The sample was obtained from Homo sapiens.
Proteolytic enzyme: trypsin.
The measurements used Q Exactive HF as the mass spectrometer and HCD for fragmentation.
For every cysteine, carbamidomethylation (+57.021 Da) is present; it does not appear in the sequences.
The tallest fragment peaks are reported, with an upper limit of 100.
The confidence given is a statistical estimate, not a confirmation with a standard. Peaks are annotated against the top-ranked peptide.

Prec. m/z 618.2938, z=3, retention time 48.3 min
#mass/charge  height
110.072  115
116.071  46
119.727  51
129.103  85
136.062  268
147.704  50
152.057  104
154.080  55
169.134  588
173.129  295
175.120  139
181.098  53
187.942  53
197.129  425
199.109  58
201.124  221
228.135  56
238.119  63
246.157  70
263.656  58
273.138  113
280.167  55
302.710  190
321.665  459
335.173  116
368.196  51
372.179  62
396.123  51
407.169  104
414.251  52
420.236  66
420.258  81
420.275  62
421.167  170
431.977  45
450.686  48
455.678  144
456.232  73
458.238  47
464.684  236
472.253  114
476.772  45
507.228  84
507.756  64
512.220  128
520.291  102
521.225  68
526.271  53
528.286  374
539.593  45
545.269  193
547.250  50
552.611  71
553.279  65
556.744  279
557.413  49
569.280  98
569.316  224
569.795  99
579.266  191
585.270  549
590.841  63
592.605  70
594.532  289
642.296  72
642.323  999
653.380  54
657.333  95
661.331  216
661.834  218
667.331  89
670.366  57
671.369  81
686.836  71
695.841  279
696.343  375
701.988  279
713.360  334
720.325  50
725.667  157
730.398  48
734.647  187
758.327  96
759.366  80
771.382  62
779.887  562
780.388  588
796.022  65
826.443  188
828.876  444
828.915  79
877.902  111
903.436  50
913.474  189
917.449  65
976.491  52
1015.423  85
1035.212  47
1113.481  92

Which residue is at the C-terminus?
R (arginine).

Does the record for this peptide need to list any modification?
Yes. To be listed: phosphorylation on S5.

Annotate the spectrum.
ion	m/z
immonium H	110.072
a2	169.134
y1	175.120
y3²⁺	181.098
b2	197.129
y5²⁺	273.138
y6²⁺	321.665
y5	545.269
y17³⁺	585.270
y6	642.323
y13²⁺	661.331
y13²⁺ iso1	661.834
y14-H3PO4²⁺	695.841
y14-H3PO4²⁺ iso1	696.343
y7	713.360
y16-H3PO4²⁺	779.887
y16-H3PO4²⁺ iso1	780.388
y8	826.443
y16²⁺	828.876
y9	913.474

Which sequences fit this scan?
VPPAS[Phospho]PSSHSLAPPSGER [0.98]